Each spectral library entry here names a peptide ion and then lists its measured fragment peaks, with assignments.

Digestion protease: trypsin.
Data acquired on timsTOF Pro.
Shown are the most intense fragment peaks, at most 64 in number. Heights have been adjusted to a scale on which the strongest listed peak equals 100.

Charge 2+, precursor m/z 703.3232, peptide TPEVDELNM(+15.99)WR
227.097 = 3
274.091 = 2
310.138 = 2 "b3-H2O"
326.168 = 3 "internal-PEV"
328.151 = 11 "b3"
361.194 = 2 "y2"
388.030 = 3
424.172 = 5
427.219 = 10 "b4"
444.235 = 3 "y3-CH4SO"
460.132 = 2
473.183 = 3 "internal-EVDE"
492.110 = 2
508.230 = 8 "y3"
515.720 = 4
528.814 = 2
542.241 = 5 "b5"
571.734 = 2
614.143 = 3
616.291 = 2
622.271 = 10 "y4"
642.297 = 3
643.790 = 7 "y10-H2O^2"
647.322 = 3
652.800 = 39 "y10^2"
662.322 = 4
664.261 = 3
671.285 = 4 "b6"
671.360 = 3 "y5-CH4SO"
672.260 = 9
672.364 = 4
686.315 = 3
694.317 = 7 "prec-H2O^2"
694.779 = 2
695.307 = 4
735.355 = 15 "y5"
756.383 = 2
784.369 = 6 "b7"
790.425 = 4
800.402 = 8 "y6-CH4SO"
805.325 = 2
864.398 = 17 "y6"
864.424 = 3
905.459 = 3
915.434 = 16 "y7-CH4SO"
962.422 = 3
979.428 = 50 "y7"
1014.504 = 6
1078.495 = 36 "y8"
1138.449 = 4
1143.540 = 6 "y9-CH4SO"
1144.542 = 7 "y9-CH4SO isotope"
1207.536 = 6 "y9"
1208.544 = 11
1240.591 = 12 "y10-CH4SO"
1266.502 = 6
1285.586 = 4
1301.508 = 6
1341.644 = 22
1360.528 = 10
1387.625 = 17
1405.547 = 16
1405.634 = 100 "prec"
1405.706 = 3
Posterior probability: 99%

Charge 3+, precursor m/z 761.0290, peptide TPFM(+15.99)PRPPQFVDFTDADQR
346.098 = 6
390.672 = 7
452.747 = 6
473.238 = 8
479.753 = 5
489.237 = 7 "y4"
534.767 = 13 "b9^2"
543.786 = 5
544.771 = 7
545.237 = 6
545.259 = 5
557.779 = 7
575.938 = 8
593.811 = 5
604.271 = 16 "y5"
608.294 = 7
612.344 = 5
614.546 = 10
616.303 = 5
640.639 = 6
643.855 = 6
651.909 = 6
674.650 = 6
685.318 = 6
703.338 = 6
704.351 = 5
705.313 = 19 "y6"
706.014 = 12
719.653 = 7
724.815 = 7
725.942 = 13
727.347 = 10 "y18^3"
740.055 = 6
747.679 = 7
755.690 = 12
768.876 = 6
777.882 = 6
789.392 = 6
817.364 = 5
825.412 = 5 "b7-H2O"
828.374 = 5
835.378 = 6
852.384 = 16 "y7"
858.910 = 6
881.925 = 10
894.937 = 12 "y15^2"
895.439 = 29
933.444 = 9
937.490 = 11
967.413 = 9 "y8"
1002.475 = 6
1009.862 = 7
1033.530 = 10
1040.493 = 12
1058.498 = 7
1073.530 = 7
1088.474 = 7
1090.515 = 5 "y18^2"
1328.648 = 20
1429.682 = 21 "b12"
2082.972 = 60 "y17"
2217.063 = 29
2221.980 = 19
2281.068 = 100 "prec"
Posterior probability: 99%